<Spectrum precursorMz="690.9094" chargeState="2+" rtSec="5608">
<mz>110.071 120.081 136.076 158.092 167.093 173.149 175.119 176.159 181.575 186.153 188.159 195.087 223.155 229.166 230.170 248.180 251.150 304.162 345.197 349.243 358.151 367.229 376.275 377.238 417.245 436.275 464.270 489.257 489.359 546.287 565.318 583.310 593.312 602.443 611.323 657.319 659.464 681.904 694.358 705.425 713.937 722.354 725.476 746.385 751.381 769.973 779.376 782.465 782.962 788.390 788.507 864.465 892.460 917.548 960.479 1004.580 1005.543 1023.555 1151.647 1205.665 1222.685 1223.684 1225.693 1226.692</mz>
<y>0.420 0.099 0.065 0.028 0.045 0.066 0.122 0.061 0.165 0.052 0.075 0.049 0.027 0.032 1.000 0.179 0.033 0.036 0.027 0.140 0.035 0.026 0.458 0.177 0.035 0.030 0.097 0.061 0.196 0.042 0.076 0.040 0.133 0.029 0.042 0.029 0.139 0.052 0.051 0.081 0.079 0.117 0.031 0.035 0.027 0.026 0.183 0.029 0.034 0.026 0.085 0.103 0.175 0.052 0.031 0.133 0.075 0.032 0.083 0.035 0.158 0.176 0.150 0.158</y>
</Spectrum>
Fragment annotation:
| m/z | ion |
|---|---|
| 120.08 | Imm-F |
| 230.17 | whole tag |
| 349.24 | a1 |
| 376.28 | y1 |
| 377.24 | b1 |
| 436.28 | a2 |
| 464.27 | b2 |
| 489.36 | y2 |
| 565.32 | a3 |
| 593.31 | b3 |
| 602.44 | y3 |
| 659.46 | y4 |
| 681.90 | p-H2O^2+ |
| 694.36 | a4 |
| 722.35 | b4 |
| 751.38 | a5 |
| 779.38 | b5 |
| 788.51 | y5 |
| 864.47 | a6 |
| 892.46 | b6 |
| 917.55 | y6 |
| 1004.58 | y7 |
| 1005.54 | b7 |
Proposed peptides:
- (tmt)-FSEQ(deam)GLLK(tmt), 0.99
Mods: a TMT 6/10/11-plex tag on the N-terminus, deamidation on Q4 and a TMT 6/10/11-plex tag on K8 | Chemical formula: C58[13C]8H107N11[15N]2O18 | Share of listed intensity explained: 55% | Bond coverage: 7 of 7 | Taxon: Mus musculus | Observed mass: 1379.804 Da | Order taken from the database: none

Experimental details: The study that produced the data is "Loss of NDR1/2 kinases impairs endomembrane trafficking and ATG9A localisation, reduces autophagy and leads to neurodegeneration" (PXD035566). The sample was obtained from Mus musculus. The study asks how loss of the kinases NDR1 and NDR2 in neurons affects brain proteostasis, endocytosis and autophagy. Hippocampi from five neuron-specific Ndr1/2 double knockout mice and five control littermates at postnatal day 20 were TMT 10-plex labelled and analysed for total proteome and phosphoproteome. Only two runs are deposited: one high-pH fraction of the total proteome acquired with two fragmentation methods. Recorded for this sample: strain: C57BL/6J background; material: hippocampus; time: postnatal day 20; extract: total proteome (phospho-enrichment flow-through), high-pH reversed-phase fraction; tmt mix: 5 control and 5 Ndr1/2 double knockout hippocampi; fraction: high-pH fraction 4. Proteolysis: trypsin. The measurements used Orbitrap Eclipse as the mass spectrometer and HCD for fragmentation.